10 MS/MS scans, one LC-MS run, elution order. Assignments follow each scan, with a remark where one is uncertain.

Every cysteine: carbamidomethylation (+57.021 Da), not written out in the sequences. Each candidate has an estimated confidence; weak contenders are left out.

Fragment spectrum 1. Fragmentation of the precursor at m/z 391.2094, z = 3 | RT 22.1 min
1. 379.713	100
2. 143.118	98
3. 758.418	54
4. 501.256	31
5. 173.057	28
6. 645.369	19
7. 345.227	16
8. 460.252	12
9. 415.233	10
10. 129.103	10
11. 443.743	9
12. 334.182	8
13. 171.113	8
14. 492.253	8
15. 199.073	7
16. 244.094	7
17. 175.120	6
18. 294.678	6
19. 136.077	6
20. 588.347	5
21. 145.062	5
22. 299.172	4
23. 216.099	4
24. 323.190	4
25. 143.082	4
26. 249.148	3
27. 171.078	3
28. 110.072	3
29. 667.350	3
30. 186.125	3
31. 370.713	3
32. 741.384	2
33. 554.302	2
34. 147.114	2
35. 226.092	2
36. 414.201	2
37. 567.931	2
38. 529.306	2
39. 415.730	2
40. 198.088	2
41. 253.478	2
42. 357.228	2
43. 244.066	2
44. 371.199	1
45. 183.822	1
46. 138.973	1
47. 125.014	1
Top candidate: QGVEADINGLR [0.55]
Fragment matches:
y1+	175.120
y3+	345.227
y7-NH3++	371.199
y7++	379.713
b4+	414.201
y7+	758.418

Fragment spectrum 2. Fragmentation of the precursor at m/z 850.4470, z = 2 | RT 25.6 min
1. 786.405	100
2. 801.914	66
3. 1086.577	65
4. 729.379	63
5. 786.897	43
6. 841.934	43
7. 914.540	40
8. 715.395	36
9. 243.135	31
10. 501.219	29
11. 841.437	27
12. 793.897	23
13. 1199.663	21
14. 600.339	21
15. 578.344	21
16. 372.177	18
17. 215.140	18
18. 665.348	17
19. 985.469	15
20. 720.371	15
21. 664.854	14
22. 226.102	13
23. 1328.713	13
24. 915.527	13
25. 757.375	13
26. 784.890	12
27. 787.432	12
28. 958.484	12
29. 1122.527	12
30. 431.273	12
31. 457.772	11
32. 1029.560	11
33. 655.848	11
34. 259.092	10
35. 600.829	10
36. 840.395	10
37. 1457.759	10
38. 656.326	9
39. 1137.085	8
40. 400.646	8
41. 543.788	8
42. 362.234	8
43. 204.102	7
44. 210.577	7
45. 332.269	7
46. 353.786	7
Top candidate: IEEELGDKAHFAGRK [0.99]
Modified residues: none
Bonds covered: 10 of 14
Protein: Beta-enolase (ENO3, A0ABM5EJR9)
Organism: Pogona vitticeps
Fragment matches:
a2+	215.140
b2+	243.135
internal-EE	259.092
b3+	372.177
y4+	431.273
y8++	457.772
b4+	501.219
y10++	543.788
y5+	578.344
y11++	600.339
y12-H2O++	655.848
y12++	664.854
y6+	715.395
y13-H2O++	720.371
y13++	729.379
y14-H2O++	784.890
y14++	793.897
precursor-H2O++	841.437
precursor-NH3++	841.934
y8+	914.540
b9+	985.469
y9+	1029.560
y10+	1086.577
b10+	1122.527
y11+	1199.663
y12+	1328.713
y13+	1457.759

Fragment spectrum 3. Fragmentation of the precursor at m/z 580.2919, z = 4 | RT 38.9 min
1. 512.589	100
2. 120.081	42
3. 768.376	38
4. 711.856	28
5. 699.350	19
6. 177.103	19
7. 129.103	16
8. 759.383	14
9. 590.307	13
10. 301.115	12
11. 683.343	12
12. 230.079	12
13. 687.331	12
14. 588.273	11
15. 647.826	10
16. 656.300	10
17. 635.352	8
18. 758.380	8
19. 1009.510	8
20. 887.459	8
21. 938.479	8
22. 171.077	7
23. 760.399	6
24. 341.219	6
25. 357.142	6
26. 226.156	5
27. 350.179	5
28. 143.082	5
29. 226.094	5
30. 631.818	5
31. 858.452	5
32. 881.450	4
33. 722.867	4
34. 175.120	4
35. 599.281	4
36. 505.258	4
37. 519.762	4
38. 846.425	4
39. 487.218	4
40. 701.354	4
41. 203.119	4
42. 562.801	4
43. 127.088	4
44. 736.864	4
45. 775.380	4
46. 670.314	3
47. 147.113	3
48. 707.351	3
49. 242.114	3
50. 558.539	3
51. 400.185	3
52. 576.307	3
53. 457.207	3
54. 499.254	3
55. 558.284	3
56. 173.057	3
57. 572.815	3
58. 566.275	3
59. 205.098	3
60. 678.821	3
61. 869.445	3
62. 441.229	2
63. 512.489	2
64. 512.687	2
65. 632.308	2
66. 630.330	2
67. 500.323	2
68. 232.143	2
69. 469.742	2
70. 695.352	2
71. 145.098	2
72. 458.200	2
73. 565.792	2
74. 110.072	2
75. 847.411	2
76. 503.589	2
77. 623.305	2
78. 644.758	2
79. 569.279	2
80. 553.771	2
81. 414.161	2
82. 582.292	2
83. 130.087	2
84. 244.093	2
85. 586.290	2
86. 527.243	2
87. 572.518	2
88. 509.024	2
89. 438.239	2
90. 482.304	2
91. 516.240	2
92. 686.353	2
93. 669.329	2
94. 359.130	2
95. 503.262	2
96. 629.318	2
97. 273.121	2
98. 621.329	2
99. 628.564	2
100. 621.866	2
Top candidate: KEGGDTVTVKDDQVFPM[Oxidation]NPPK [0.98]
Modified residues: oxidation on M17
Bonds covered: 10 of 20
Fragment matches:
imm F	120.081
y1-H2O+	129.103
y1-NH3+	130.087
y1+	147.113
y2-H2O+	226.156
internal-GGD	230.079
internal-EGG	244.093
y3+	341.219
y6++	350.179
y4-NH3+	438.239
b5+	487.218
b11++	565.792
b6+	588.273
b12++	623.305
y6-CH4SO+	635.352
b7-H2O+	669.329
b7-NH3+	670.314
b13-NH3++	678.821
b7+	687.331
y6+	699.350
y12-H2O++	707.351
b14++	736.864
y7+	846.425
b9-H2O+	869.445
b9+	887.459

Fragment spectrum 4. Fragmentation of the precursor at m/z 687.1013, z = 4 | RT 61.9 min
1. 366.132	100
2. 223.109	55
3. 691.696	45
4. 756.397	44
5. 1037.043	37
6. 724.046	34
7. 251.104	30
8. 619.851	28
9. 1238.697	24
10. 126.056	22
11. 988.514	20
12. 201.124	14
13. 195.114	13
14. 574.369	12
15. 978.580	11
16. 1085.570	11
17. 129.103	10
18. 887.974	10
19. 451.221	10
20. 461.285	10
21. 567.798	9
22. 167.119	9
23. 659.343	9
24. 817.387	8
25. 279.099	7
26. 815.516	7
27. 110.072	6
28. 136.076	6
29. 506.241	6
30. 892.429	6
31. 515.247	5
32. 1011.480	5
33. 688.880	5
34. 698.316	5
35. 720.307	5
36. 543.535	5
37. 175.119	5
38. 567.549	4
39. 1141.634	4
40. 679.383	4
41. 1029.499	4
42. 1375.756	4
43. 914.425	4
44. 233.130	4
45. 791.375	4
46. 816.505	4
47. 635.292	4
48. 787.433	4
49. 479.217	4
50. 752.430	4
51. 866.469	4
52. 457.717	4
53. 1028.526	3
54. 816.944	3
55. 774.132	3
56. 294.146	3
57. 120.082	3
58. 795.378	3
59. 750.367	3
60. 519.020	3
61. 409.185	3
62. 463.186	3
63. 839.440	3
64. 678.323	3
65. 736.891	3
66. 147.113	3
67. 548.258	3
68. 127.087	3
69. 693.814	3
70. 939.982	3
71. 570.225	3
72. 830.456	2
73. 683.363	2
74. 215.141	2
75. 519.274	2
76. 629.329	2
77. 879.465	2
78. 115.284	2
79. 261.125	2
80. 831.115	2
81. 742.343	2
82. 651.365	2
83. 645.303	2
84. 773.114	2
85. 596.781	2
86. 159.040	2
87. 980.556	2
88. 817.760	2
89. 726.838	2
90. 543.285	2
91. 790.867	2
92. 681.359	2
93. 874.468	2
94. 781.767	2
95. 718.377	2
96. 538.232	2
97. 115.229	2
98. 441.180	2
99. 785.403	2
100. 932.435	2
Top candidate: SYDIPPPPMDEKHPYYQIISKAR [0.99]
Modified residues: none
Bonds covered: 18 of 22
Protein: Phosphoglycerate mutase (PGAM2, A0A6J0UGJ9)
Organism: Pogona vitticeps
Fragment matches:
imm H	110.072
imm Y	136.076
internal-PP-CO	167.119
y1+	175.119
internal-PP	195.114
internal-IS	201.124
a2+	223.109
internal-PY-CO	233.130
b2+	251.104
internal-PY	261.125
internal-YD	279.099
b3+	366.132
internal-PPMD	441.180
a4+	451.221
y4+	461.285
b4+	479.217
internal-PPPMD	538.232
internal-PPMDE	570.225
y5+	574.369
y10++	619.851
internal-PPPPMD	635.292
y16+++	659.343
y11-H2O++	679.383
y17+++	691.696
y18+++	724.046
y12++	752.430
y19+++	756.397
y7+	815.516
y13++	816.944
y14++	874.468
y15++	939.982
y8+	978.580
y16++	988.514
y17-NH3++	1028.526
y17++	1037.043
y18++	1085.570
y9+	1141.634
y10+	1238.697
y11+	1375.756

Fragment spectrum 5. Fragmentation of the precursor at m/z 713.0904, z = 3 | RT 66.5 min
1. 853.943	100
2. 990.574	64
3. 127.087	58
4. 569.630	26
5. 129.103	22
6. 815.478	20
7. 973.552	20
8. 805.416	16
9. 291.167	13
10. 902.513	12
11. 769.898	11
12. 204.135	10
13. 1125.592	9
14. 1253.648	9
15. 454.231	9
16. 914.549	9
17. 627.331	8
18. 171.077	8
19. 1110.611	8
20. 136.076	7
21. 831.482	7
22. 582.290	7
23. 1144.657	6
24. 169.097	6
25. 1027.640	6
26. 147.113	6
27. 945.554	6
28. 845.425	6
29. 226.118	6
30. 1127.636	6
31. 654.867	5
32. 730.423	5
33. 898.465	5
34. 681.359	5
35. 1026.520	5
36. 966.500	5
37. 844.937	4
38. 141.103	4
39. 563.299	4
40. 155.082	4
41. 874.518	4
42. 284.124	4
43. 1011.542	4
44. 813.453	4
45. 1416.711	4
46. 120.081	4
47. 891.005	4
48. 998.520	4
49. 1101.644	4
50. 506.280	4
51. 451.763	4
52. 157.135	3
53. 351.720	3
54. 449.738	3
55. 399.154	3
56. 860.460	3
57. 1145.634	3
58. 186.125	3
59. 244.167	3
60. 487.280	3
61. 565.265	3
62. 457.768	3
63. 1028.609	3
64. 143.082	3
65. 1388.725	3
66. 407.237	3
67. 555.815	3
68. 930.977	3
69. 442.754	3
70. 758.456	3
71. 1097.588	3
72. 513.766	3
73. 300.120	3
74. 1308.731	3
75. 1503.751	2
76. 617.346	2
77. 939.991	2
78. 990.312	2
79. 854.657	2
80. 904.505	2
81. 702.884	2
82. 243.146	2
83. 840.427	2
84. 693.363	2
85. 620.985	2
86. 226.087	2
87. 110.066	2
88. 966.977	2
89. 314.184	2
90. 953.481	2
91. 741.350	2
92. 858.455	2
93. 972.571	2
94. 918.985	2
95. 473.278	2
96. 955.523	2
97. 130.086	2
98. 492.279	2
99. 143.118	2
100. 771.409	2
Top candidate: LDKGQINEIVLVGGSTRIPK [0.90]
Modified residues: none
Bonds covered: 9 of 19
Fragment matches:
y1-H2O+	129.103
y1-NH3+	130.086
y1+	147.113
y2+	244.167
b8++	449.738
b9++	506.280
b10++	555.815
y7+	758.456
y8+	815.478
b17++	891.005
b8+	898.465
y9+	914.549
b9+	1011.542
y10+	1027.640
b10+	1110.611

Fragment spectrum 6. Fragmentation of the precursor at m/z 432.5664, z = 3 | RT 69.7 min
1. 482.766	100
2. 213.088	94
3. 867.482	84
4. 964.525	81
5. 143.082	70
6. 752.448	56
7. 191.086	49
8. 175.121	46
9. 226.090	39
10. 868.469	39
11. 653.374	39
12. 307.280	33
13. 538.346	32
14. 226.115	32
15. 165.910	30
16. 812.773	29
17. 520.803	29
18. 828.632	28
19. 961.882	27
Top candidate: ISMPDVDLHLR [0.99]
Modified residues: none
Bonds covered: 6 of 10
Protein: Neuroblast differentiation-associated protein AHNAK (AHNAK, A0ABM5F573)
Organism: Pogona vitticeps
Fragment matches:
y1+	175.121
internal-PD	213.088
y8++	482.766
y4+	538.346
y5+	653.374
y6+	752.448
y7+	867.482
y8+	964.525

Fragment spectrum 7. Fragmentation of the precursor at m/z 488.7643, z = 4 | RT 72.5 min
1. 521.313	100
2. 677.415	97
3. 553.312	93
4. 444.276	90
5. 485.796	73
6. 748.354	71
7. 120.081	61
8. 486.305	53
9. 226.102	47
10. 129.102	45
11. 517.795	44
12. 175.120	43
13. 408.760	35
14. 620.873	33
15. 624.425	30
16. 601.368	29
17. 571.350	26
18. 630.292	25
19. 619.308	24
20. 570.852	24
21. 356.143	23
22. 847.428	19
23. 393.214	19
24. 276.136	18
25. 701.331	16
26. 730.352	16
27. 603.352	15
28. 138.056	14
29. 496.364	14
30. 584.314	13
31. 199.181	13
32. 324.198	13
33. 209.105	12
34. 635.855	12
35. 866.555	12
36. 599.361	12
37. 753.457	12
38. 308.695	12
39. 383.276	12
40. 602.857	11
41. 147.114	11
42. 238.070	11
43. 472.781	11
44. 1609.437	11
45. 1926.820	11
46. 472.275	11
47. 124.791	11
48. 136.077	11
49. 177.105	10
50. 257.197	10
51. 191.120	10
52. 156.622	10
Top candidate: KYTPEEVAM[Oxidation]ATVTALRR [0.99]
Modified residues: oxidation on M9
Bonds covered: 8 of 16
Protein: Fructose-bisphosphate aldolase (ALDOA, A0A6J0U140)
Organism: Pogona vitticeps
Fragment matches:
imm Y	136.077
y1+	175.120
internal-PEE	356.143
b3+	393.214
y7++	408.760
y8++	444.276
y9-CH4SO++	485.796
y9++	517.795
y10-CH4SO++	521.313
y10++	553.312
y5-NH3+	599.361
b5+	619.308
b6+	748.354
b7+	847.428

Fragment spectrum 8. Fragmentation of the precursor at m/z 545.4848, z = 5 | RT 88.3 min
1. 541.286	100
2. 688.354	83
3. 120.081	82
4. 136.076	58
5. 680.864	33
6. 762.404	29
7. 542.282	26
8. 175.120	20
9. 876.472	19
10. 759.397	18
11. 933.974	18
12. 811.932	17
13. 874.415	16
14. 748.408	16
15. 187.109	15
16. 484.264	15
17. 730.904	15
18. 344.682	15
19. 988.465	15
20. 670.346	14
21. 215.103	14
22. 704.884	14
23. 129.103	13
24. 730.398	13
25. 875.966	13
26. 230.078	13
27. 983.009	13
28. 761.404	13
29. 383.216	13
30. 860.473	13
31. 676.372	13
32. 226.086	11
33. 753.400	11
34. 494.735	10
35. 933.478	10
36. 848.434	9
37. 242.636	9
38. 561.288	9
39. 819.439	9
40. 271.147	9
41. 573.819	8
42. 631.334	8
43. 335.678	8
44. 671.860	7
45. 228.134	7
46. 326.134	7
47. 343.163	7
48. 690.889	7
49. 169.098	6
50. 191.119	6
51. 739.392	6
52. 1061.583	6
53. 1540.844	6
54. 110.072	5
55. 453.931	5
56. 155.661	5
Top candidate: VDAFRASLSKLGDVYINDAFGTAHR [0.99]
Modified residues: none
Bonds covered: 13 of 24
Protein: Phosphoglycerate kinase (PGK1, A0A6J0SUG5)
Organism: Pogona vitticeps
Fragment matches:
imm H	110.072
imm F	120.081
imm Y	136.076
y1+	175.120
a2+	187.109
b2+	215.103
internal-IN	228.134
internal-ND	230.078
y4++	242.636
y5++	271.147
y6-H2O++	335.678
internal-IND	343.163
y6++	344.682
y3+	383.216
y4+	484.264
y9++	494.735
y5+	541.286
y6-H2O+	670.346
b13-H2O++	671.860
b13++	680.864
y6+	688.354
b14++	730.398
b14++ iso1	730.904
y7+	759.397
b15++	811.932
b8+	860.473
y8+	874.415
b18++	983.009
y9+	988.465

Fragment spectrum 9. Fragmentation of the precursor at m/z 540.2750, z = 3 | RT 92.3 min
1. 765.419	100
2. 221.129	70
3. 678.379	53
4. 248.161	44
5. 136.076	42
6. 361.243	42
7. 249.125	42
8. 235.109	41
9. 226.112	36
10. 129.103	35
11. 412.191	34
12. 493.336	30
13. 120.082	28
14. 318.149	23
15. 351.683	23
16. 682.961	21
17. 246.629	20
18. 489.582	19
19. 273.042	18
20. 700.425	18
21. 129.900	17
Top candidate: TFYAEEISSMVLTK [0.90]
Modified residues: none
Bonds covered: 6 of 13
Fragment matches:
imm F	120.082
y1-H2O+	129.103
imm Y	136.076
a2+	221.129
internal-YA	235.109
y2+	248.161
b2+	249.125
internal-SMV	318.149
y3+	361.243
b3+	412.191
y6+	678.379
y7+	765.419

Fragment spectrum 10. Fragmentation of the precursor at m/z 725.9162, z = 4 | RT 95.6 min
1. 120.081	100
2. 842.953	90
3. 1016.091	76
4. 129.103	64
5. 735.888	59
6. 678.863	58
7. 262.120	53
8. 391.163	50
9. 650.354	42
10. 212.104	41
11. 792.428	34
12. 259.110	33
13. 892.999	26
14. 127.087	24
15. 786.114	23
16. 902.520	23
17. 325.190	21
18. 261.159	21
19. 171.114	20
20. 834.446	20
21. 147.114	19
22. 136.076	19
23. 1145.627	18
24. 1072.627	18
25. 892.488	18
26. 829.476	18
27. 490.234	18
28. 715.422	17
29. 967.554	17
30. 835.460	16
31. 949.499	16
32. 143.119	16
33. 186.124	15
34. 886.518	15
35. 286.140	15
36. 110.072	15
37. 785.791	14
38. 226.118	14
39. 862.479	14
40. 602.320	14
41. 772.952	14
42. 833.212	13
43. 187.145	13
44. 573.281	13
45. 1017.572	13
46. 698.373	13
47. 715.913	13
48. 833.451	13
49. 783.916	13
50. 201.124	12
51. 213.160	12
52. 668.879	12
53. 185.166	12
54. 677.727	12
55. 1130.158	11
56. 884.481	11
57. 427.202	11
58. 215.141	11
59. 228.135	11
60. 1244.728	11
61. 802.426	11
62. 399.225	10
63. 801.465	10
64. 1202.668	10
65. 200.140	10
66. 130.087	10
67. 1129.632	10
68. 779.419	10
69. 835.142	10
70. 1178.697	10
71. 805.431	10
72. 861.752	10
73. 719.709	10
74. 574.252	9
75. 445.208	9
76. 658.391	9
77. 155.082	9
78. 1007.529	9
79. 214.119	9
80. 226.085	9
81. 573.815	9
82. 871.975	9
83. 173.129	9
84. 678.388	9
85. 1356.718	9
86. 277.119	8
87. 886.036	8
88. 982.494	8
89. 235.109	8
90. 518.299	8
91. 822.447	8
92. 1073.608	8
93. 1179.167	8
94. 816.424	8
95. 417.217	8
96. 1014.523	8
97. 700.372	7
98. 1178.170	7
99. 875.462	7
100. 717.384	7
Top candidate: LGLDFPNLPYLIDGKTKLTQSNAILR [0.99]
Modified residues: none
Bonds covered: 14 of 25
Fragment matches:
imm F	120.081
imm Y	136.076
a2+	143.119
b2+	171.114
internal-GLD	286.140
internal-PNL	325.190
b4+	399.225
internal-PYLID	602.320
y18+++	677.727
y13++	715.422
y14++	772.952
y21+++	785.791
y7+	801.465
y15++	829.476
y8-H2O+	884.481
y16++	886.036
y8+	902.520
b9-H2O+	949.499
y17++	967.554
y18++	1016.091
y19++	1072.627
y20++	1129.632
y21++	1178.170
y11+	1244.728

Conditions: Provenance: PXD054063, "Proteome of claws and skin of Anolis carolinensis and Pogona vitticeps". Organisms in this study: Anolis carolinensis and Pogona vitticeps. Experimental condition: material: back skin. The proteins had been digested by trypsin. MS/MS on Orbitrap Exploris 480, fragmentation by HCD.